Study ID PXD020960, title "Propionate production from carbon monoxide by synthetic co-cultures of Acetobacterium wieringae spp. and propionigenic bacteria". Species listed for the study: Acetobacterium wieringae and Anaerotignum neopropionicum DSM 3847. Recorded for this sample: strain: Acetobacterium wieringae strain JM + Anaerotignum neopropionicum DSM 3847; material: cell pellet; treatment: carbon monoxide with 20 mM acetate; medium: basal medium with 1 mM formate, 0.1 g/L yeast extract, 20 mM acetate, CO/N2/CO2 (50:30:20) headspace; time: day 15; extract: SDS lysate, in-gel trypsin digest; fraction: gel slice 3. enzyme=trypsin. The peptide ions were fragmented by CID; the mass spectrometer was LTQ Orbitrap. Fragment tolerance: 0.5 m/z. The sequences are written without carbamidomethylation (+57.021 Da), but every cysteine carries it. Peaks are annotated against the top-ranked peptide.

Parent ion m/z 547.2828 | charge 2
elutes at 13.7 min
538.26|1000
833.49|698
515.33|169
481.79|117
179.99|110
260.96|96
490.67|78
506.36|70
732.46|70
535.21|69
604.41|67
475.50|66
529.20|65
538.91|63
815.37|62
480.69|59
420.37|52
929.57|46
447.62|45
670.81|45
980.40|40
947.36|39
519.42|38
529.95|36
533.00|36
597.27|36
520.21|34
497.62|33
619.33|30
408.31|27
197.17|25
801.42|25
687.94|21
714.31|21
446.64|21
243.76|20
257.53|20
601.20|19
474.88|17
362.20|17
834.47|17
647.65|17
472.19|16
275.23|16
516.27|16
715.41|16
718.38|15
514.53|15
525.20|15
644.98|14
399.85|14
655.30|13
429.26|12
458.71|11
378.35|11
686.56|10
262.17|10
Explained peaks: 475.50 (y4); 604.41 (y5); 732.46 (y6); 833.49 (y7); 980.40 (y8); 260.96 (b2); 619.33 (b5); 947.36 (b8); 714.31 (y6-H2O); 815.37 (y7-H2O); 481.79 (y8-H2O^2); 801.42 (b7-H2O); 929.57 (b8-H2O); 538.26 (precursor-H2O^2); 834.47 (y7 13C)
First choice: IM[+15.9949]TQESLQK - firm
Formula: C45H80N12O17S
Calculated monoisotopic mass: 1092.5485 Da
Error: +2.3 ppm
Bond coverage: 6 of 8
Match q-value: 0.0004
Protein match: Large ribosomal subunit protein uL4 (rplD, A0A5D0WNM9)
Position in protein: 192-200
Organism: Acetobacterium wieringae
Peptide ends: one end was not made by the enzyme